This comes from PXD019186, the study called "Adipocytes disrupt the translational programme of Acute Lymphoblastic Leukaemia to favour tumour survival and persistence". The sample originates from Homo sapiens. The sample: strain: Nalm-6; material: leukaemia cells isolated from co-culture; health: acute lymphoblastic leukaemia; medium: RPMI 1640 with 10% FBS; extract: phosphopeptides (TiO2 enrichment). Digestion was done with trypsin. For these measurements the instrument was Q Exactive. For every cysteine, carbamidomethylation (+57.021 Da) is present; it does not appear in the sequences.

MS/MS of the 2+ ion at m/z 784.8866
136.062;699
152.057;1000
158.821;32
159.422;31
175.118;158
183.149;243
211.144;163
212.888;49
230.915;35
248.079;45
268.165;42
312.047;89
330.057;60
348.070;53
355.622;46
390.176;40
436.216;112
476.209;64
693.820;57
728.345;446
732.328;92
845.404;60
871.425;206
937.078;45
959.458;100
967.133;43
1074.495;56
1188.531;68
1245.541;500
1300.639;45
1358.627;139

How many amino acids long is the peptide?
The peptide has 14 residues.

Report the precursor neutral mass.
1567.759 Da [(m/z − 1.00728) × 2].

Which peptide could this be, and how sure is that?
1) IPLGNDNIQQEGDR, almost certain, 99%

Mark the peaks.
175.118 = y1 +R, 476.209 = y4 +EGD, 732.328 = y6 +QQ, 845.404 = y7 +I, 959.458 = y8 +N, 1074.495 = y9 +D, 1188.531 = y10 +N, 1245.541 = y11 +G, 1358.627 = y12 +L, 728.345 = y13²⁺ +P, 211.144 = b2 +IP, 183.149 = a2, 268.165 = internal-PLG

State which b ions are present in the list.
b2.

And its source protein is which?
SR-related and CTD-associated factor 8 (SCAF8, Q9UPN6), residues 1001 to 1014.

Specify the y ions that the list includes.
y1, y4, y6, y7, y8, y9, y10, y11, y12 and y13.